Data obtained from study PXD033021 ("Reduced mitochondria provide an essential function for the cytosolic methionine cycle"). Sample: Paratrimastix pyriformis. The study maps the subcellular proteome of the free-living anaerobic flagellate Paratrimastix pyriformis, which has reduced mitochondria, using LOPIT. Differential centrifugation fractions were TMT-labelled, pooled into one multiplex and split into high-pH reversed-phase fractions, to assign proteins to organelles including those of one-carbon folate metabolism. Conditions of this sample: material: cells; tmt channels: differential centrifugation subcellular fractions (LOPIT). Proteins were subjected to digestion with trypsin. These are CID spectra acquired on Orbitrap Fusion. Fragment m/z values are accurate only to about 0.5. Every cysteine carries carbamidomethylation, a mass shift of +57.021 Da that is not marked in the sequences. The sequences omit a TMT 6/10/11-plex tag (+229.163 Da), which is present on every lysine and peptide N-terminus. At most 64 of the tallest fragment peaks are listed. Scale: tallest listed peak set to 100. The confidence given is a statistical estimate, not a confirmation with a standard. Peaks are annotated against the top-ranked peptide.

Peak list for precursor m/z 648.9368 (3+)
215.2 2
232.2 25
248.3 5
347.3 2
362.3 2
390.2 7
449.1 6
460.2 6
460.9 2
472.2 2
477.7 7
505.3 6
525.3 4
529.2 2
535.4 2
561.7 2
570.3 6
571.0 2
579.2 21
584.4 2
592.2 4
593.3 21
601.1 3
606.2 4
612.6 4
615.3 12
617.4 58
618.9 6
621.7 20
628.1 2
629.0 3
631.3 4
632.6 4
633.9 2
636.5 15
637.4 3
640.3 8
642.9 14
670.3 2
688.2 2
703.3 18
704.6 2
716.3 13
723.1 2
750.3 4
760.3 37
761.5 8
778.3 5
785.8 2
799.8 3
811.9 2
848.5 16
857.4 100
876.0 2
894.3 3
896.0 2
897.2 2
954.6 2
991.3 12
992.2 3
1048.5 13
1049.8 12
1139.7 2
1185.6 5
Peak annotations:
232.2,y2 +GR
703.3,y6
760.3,y7 +G
954.6,y9 +GH
477.7,y9++
615.3,y11++ +CN[Deamidated]
778.3,y14++ +PND
390.2,b1 +C
716.3,b4 +PND
991.3,b6 +CN[Deamidated]
1048.5,b7 +G
1185.6,b8 +H
593.3,b8++
621.7,b9++ +G
750.3,b11++ +PC
799.8,b12++ +V
857.4,b13++ +D
848.5,b13-H2O++ or a5
642.9,precursor-H2O+++
761.5,y7 iso1
992.2,b6 iso1
Top hit: CPNDCN[Deamidated]GHGPCVDGR - 99%
Source protein: EGF-like domain-containing protein (PAPYR_5068, A0ABQ8UMT4)
Residues: 704-718
Organism: Paratrimastix pyriformis
Observed mass: 1943.789 Da
Order not fixed by the main ion series: P2-D4, C5-N6, P10-C11, G14-R15